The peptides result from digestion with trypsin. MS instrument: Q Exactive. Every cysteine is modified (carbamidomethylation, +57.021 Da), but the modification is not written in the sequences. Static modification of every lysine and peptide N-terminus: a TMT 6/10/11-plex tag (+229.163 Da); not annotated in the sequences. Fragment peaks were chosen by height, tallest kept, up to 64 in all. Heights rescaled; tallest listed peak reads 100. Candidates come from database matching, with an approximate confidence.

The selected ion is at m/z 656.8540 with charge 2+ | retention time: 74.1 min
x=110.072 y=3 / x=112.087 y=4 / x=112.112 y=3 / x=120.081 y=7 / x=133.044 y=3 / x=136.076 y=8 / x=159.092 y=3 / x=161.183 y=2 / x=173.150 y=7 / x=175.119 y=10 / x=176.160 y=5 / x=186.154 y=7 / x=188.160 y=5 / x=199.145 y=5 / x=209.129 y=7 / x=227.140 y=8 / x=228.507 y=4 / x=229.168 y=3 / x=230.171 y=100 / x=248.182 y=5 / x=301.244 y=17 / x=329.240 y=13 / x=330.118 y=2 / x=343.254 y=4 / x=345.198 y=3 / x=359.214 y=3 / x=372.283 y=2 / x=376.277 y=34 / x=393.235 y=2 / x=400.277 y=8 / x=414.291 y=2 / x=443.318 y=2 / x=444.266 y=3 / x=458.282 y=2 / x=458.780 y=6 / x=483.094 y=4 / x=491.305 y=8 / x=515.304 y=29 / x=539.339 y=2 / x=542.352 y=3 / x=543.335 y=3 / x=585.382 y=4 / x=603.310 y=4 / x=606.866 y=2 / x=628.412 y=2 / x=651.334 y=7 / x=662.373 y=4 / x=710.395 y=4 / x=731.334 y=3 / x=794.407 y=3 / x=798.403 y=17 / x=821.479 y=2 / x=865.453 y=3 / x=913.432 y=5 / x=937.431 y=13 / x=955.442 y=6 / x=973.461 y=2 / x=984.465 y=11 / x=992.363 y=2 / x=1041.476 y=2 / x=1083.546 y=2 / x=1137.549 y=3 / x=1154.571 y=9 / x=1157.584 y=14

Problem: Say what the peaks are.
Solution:
- 120.08: immonium F
- 133.04: immonium C(cam)
- 230.17: tag ion
- 301.24: a(1)
- 329.24: b(1)
- 372.28: a(2)
- 376.28: y(1)
- 400.28: b(2)
- 491.31: y(2)
- 515.30: b(3)
- 651.33: y(3)
- 662.37: b(4)
- 798.40: y(4)
- 913.43: y(5)
- 937.43: b(6)
- 984.47: y(6)

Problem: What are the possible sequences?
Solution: {"VADFCDK": "99%"}

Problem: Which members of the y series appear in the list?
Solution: y1, y2, y3, y4, y5 and y6.

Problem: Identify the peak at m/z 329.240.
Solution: For m/z 329.240, the assignment is b(1): the first residue (V), charge 1+.

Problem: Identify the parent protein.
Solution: Ribosomal RNA-processing protein 12 (RRP12, Q12754), residues 204 to 210.